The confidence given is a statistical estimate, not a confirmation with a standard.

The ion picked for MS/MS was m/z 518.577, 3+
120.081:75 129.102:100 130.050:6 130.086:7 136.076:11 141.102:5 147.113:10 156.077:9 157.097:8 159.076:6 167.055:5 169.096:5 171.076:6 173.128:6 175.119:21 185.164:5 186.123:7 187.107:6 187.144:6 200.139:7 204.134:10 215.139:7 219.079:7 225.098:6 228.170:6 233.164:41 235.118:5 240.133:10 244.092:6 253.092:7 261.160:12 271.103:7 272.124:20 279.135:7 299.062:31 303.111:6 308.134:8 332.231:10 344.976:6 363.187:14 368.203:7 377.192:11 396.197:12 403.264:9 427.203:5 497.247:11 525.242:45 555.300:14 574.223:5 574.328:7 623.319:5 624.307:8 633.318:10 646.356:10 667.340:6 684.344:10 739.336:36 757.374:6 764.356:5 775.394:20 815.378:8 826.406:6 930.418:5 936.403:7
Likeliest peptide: [Gln->pyro-Glu]-QRGAEVDMEKRHD (prob. 0.99)
Calculated monoisotopic mass: 1552.7052 Da
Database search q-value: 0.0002
Neutral mass: 1552.709 Da
Peak labels: 253.092 is y2-H2O, 271.103 is y2, 308.134 is b3-NH3, 368.203 is a4, 396.197 is b4, 427.203 is y3, 497.247 is a5, 525.242 is b5, 555.300 is y4, 624.307 is b6, 684.344 is y5, 739.336 is b7, 815.378 is y6, 930.418 is y7

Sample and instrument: Experimental condition: material: conidial surface peptides (trypsin shaving); medium: potato dextrose agar. Digestion was done with trypsin. Analysis was carried out on Q Exactive HF.